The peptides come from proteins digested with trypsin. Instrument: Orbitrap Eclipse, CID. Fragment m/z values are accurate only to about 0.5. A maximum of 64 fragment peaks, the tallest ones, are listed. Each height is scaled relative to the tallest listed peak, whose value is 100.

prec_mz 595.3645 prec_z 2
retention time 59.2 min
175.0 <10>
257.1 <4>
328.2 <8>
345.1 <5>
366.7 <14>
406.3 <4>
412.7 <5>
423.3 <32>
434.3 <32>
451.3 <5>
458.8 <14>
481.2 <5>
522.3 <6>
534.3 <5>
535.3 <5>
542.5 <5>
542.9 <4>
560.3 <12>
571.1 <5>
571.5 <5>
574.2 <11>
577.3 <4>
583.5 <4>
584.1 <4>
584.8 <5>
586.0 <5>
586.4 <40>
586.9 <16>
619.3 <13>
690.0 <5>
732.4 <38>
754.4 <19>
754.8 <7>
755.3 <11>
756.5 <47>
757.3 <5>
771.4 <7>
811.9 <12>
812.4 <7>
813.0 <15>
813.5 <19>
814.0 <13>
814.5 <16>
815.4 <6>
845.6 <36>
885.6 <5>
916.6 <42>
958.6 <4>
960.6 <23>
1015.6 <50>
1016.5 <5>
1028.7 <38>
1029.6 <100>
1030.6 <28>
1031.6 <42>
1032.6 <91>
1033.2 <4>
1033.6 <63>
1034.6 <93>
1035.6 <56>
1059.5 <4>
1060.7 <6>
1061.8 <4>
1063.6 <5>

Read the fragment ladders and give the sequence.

The uncharged mass of the precursor at m/z 595.3645 (2+) is 1188.714 Da.

Series: y; read from: C-terminus; start: water plus a proton (19.018):
y1 175.0: +156.0 = R
y3 345.1: +170.1 = a gap that may be A + V, or G + L/I (this step gives no order)
y5 571.5: +226.4 = a gap that may be E + P, or L/I + L/I (this step gives no order)
y7 756.5: +185.0 = a gap that may be A + N, or G + Q (this step gives no order)
Difference between MH+ and the last y ion: 433.2 = E with the terminal +304.21

b ions read from the N-terminal end; the starting point is a proton (1.007):
b1 434.3: +433.3 = E with the terminal +304.21
b3 619.3: +185.0 = a gap that may be A + N, or G + Q (this step gives no order)
b4 732.4: +113.1 = L/I
b5 845.6: +113.2 = L/I
b6 916.6: +71.0 = A
b7 1015.6: +99.0 = V
The last b ion falls 156.1 short of MH+ minus water, which corresponds to R

Putting the steps together: (tmtpro)-E(185.0 Da)LLAVR. This is not a full sequence. Read L as L or I.

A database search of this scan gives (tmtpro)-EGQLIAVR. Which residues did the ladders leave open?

GQ weighs 185.080, for the gap of 185.0.
Calculated mass 1188.715 Da; observed 1188.714 Da.

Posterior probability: 0.99
Peak labels:
175.0 y1+
345.1 y3+
571.5 y5+
756.5 y7+
434.3 b1+
619.3 b3+
732.4 b4+
845.6 b5+
916.6 b6+
1015.6 b7+
257.1 y2-NH3+
328.2 y3-NH3+
406.3 a1+
586.4 precursor-H2O++
757.3 y7+ isotope
1016.5 b7+ isotope